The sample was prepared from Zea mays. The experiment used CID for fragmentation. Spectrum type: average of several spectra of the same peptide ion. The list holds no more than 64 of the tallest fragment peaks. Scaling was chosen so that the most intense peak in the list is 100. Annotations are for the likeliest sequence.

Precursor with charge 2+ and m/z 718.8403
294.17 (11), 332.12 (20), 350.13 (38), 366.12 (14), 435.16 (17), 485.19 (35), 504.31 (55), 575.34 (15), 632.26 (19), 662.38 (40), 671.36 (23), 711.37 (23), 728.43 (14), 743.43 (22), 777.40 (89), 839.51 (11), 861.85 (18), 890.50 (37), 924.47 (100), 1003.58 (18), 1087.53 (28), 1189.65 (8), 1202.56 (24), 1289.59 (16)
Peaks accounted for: {"294.17": "y2", "332.12": "b3-18", "350.13": "b3", "366.12": "internal SDY", "504.31": "y4", "575.34": "y5", "662.38": "y6", "777.40": "y7", "924.47": "y8", "1087.53": "y9", "1202.56": "y10", "1289.59": "y11"}
Candidate: FSDYFDSAPIFK
Estimated probability: 0.99
Elemental formula: C70H93N13O20; Share of listed intensity explained: 65%